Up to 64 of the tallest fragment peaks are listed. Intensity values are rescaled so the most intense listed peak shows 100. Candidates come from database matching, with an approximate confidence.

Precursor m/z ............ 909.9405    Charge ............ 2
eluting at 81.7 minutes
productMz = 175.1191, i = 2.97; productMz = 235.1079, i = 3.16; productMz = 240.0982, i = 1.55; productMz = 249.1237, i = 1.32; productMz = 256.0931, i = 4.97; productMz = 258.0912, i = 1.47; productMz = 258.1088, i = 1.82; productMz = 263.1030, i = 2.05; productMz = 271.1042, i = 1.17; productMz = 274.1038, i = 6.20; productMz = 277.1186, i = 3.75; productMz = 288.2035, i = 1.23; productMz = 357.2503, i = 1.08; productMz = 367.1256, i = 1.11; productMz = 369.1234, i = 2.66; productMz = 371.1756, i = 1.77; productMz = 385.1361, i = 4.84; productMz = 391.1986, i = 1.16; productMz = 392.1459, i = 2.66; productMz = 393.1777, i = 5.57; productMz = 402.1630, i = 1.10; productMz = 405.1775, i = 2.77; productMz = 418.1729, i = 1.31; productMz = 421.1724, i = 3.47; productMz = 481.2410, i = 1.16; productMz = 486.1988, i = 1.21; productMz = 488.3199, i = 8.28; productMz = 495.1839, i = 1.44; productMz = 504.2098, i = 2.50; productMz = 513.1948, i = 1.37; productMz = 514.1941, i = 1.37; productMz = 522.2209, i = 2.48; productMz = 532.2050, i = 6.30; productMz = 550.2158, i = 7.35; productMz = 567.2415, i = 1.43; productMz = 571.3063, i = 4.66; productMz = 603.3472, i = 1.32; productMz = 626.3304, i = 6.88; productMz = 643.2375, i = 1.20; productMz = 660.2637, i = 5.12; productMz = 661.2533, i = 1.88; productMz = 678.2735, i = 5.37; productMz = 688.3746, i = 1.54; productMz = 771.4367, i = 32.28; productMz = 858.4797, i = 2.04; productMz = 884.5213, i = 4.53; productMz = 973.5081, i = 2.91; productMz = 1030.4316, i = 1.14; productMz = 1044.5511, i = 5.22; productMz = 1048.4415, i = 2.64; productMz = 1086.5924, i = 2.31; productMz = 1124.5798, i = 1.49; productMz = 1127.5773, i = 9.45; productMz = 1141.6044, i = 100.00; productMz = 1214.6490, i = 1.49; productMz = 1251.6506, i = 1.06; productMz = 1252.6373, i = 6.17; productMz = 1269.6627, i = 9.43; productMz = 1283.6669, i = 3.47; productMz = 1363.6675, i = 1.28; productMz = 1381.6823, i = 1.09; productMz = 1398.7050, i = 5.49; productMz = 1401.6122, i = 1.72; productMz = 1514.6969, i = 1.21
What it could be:
1. GTDFEQPC[Carbamidomethyl]LPADSLLR	99%
Mods: carbamidomethylation on C8
Formula: C78H123N21O27S
Calculated mass: 1817.8618 Da
Error: +2.6 ppm
Cleavages seen: 11 of 15
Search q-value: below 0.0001
Order taken from the database: G1-D3, P10-A11, S13-L14
Peak assignments: y1 (175.12), DF-CO internal (235.11), EQ-H2O internal (240.10), FE-CO internal (249.12), b3-H2O (256.09), PC[Carbamidomethyl] internal (258.09), EQ internal (258.11), DF internal (263.10), b3 (274.10), FE internal (277.12), y2 (288.20), PC[Carbamidomethyl]L internal (371.18), DFE internal (392.15), a4 (393.18), FEQ internal (405.18), b4 (421.17), y4 (488.32), a5 (522.22), b5-H2O (532.21), b5 (550.22), y10 2+ (571.31), y5 (603.35), y11-H2O 2+ (626.33), b6-H2O (660.26), b6-NH3 (661.25), b6 (678.27), y7 (771.44), y8 (884.52), b9-H2O (1030.43), y9 (1044.55), b9 (1048.44), y10-NH3 (1124.58), y10 (1141.60), y11-H2O (1251.65), y11-NH3 (1252.64), y11 (1269.66), y12-NH3 (1381.68), y12 (1398.71)

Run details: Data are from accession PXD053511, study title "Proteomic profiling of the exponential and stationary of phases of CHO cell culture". In terms of species, the sample is from Cricetulus griseus. Proteolysis: trypsin. Acquisition details: instrument Orbitrap Eclipse, fragmentation HCD.